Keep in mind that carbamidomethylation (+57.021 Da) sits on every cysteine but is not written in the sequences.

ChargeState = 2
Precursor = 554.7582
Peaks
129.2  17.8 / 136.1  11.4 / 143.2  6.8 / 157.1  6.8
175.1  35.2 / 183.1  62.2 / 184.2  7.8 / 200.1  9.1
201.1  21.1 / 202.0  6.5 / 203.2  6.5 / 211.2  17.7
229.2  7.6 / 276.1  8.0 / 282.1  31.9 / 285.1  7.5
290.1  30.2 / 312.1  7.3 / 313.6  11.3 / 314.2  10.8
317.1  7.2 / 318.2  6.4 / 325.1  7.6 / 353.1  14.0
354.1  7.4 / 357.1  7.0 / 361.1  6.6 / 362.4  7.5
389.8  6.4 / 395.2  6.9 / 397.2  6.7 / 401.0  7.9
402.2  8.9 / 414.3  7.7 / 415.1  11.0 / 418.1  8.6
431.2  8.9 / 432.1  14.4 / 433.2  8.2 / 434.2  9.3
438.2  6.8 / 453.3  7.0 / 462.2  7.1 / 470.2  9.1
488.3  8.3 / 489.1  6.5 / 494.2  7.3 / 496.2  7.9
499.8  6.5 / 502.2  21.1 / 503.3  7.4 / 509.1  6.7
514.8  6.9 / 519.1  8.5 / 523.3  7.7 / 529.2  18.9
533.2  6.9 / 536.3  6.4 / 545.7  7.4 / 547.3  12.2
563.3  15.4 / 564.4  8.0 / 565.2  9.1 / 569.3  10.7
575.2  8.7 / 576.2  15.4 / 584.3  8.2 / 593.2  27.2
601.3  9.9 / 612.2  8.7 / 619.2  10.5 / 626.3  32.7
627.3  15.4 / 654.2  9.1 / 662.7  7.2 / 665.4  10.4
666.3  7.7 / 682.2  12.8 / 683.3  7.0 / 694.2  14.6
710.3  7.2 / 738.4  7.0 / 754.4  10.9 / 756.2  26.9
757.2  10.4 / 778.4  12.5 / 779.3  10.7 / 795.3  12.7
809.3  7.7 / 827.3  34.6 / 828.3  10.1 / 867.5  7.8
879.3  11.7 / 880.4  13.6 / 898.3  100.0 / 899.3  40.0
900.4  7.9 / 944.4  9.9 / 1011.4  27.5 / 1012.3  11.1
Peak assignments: y1 = 175.1, y2 = 290.1, y4 = 462.2, y5 = 593.2, y6 = 756.2, y7 = 827.3, y7²⁺ = 414.3, y8 = 898.3, y9 = 1011.4, b2 = 211.2, b3 = 282.1, b4 = 353.1, y1-H2O = 157.1, y5-H2O = 575.2, y5-NH3 = 576.2, y7-H2O = 809.3, y8-H2O = 880.4, a2 = 183.1, a4 = 325.1, p-H2O²⁺ = 545.7, Y immonium = 136.1, y6 isotope = 757.2, y7 isotope = 828.3, y8 isotope = 899.3, y9 isotope = 1012.3
Top candidate: PLAAYMGDDR
ID confidence: 99%
Formula: C47H73N13O16S
Share of listed intensity explained: 44%
Bonds covered: 8 of 9
Source protein: Twin-arginine translocation pathway signal (Tery_3845, Q10XY7)
Position in protein: 369-378
Species: Trichodesmium erythraeum
Neutral mass: 1107.502 Da
Residues whose order the peaks leave open: G7-D8

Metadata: The sample under study is from Trichodesmium erythraeum IMS101. Sample conditions: strain: IMS101. The digestion used trypsin. Source instrument: Orbitrap Fusion. Fragments were measured at unit resolution, so match them within 0.5 m/z.